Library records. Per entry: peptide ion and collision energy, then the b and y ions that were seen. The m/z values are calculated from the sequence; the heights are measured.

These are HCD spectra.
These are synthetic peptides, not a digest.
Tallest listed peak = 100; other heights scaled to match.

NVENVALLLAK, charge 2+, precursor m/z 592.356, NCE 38
147.113|91 "y1"
218.150|100 "y2"
331.234|40 "y3"
343.161|11 "b3"
444.318|29 "y4"
740.394|41 "b7"
853.478|30 "b8"
966.562|2 "b9"

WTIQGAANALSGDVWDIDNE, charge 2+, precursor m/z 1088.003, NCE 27
148.060|34 "y1"
262.103|100 "y2"
288.134|25 "b2"
377.130|74 "y3"
490.214|41 "y4"
529.277|36 "b4"
586.298|29 "b5"
605.241|46 "y5"
657.336|49 "b6"
728.373|29 "b7"
791.321|76 "y6"
842.416|30 "b8"
913.453|83 "b9"
1026.537|72 "b10"
1285.617|52 "b13"
1384.686|38 "b14"

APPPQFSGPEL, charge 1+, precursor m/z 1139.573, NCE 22
169.097|1 "b2"
266.150|1 "b3"
363.203|1 "b4"
491.261|5 "b5"
638.330|15 "b6"
649.319|1 "y6"
725.362|12 "b7"
782.383|14 "b8"
874.430|5 "y8"
971.483|100 "y9"
1008.479|12 "b10"
1068.536|18 "y10"

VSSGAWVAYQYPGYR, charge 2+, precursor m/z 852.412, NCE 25
175.119|3 "y1"
187.108|3 "b2"
274.140|1 "b3"
331.161|1 "b4"
338.182|2 "y2"
395.204|3 "y3"
402.198|11 "b5"
492.257|46 "y4"
558.777|1 "y9^2"
588.278|27 "b6"
651.817|4 "y10^2"
655.320|30 "y5"
687.336|19 "y11^2"
687.346|19 "b7"
715.846|1 "y12^2"
758.383|10 "b8"
783.378|23 "y6"
802.878|1 "y14^2"
921.446|5 "b9"
946.442|47 "y7"
1017.479|100 "y8"
1049.505|6 "b10"
1116.547|51 "y9"
1212.568|6 "b11"
1302.627|33 "y10"
1309.621|1 "b12"
1373.664|4 "y11"
1430.685|3 "y12"
1517.717|2 "y13"
1604.749|1 "y14"

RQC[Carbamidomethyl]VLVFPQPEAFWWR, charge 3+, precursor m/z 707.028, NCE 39
175.119|50 "y1"
329.179|4 "b5^2"
361.198|6 "y2"
445.198|14 "b3"
496.243|4 "y7^2"
544.266|17 "b4"
547.278|7 "y3"
560.272|3 "y8^2"
657.350|47 "b5"
694.346|11 "y4"
756.419|58 "b6"
765.383|32 "y5"
894.426|13 "y6"
903.487|40 "b7"
991.478|100 "y7"
1119.537|3 "y8"
1128.598|8 "b9"
1216.590|19 "y9"

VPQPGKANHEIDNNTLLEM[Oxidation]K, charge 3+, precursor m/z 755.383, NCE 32
147.113|8 "y1"
197.128|23 "b2"
294.148|30 "y2"
325.183|20 "y5^2"
325.187|20 "b3"
422.240|1 "b4"
423.191|18 "y3"
465.251|5 "b9^2"
529.773|19 "b10^2"
536.275|20 "y4"
586.315|6 "b11^2"
643.828|6 "b12^2"
649.359|8 "y5"
700.849|3 "b13^2"
736.856|5 "y12^2"
750.407|11 "y6"
757.871|5 "b14^2"
792.436|3 "b8"
793.878|1 "y13^2"
808.395|8 "b15^2"
829.396|3 "y14^2"
864.450|6 "y7"
864.937|9 "b16^2"
893.444|3 "y15^2"
921.479|9 "b17^2"
921.954|12 "y16^2"
929.495|11 "b9"
970.481|100 "y17^2"
978.492|13 "y8"
986.000|5 "b18^2"
1034.510|4 "y18^2"
1058.538|1 "b10"
1059.518|2 "b19^2"
1083.036|5 "y19^2"
1093.519|17 "y9"
1171.622|1 "b11"
1206.604|14 "y10"
1335.646|5 "y11"
1472.705|2 "y12"

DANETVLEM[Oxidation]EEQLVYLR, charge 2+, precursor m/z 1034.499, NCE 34
175.119|100 "y1"
187.071|18 "b2"
288.203|22 "y2"
301.114|25 "b3"
430.157|10 "b4"
451.266|55 "y3"
550.335|21 "y4"
663.419|12 "y5"
791.477|14 "y6"
920.520|16 "y7"

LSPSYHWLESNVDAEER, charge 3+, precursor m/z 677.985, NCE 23
201.123|22 "b2"
304.162|3 "y2"
433.204|1 "y3"
460.209|3 "y8^2"
504.241|7 "y4"
557.272|2 "b9^2"
600.788|1 "b10^2"
619.268|30 "y5"
657.809|4 "b11^2"
674.312|3 "y11^2"
685.330|1 "b6"
707.344|4 "b12^2"
718.337|7 "y6"
742.842|3 "y12^2"
764.857|3 "b13^2"
832.380|3 "y7"
867.890|3 "y14^2"
916.416|100 "y15^2"
919.412|6 "y8"
959.932|14 "y16^2"
1048.454|4 "y9"
1113.536|2 "b9"
1161.538|3 "y10"
1314.611|2 "b11"

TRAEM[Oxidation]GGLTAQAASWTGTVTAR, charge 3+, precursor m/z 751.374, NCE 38
175.119|100 "y1"
246.156|11 "y2"
329.193|9 "b3"
347.204|20 "y3"
446.272|11 "y4"
467.227|37 "b9^2"
502.745|18 "b10^2"
547.320|9 "y5"
602.293|23 "b12^2"
604.341|91 "y6"
624.820|86 "y12^2"
705.389|87 "y7"
719.314|25 "b7"
832.398|39 "b8"
891.468|54 "y8"
933.446|25 "b9"
978.500|76 "y9"
1004.483|34 "b10"
1049.537|57 "y10"
1120.575|30 "y11"
1248.633|53 "y12"

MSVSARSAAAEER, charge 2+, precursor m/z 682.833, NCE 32
175.119|49 "y1"
219.080|12 "b2"
304.162|100 "y2"
504.241|6 "y4"
573.797|7 "y11^2"
575.278|7 "y5"
632.318|7 "b6"
646.315|8 "y6"
733.348|23 "y7"
790.388|5 "b8"
861.425|5 "b9"
932.462|11 "b10"
1061.504|81 "b11"
1190.547|25 "b12"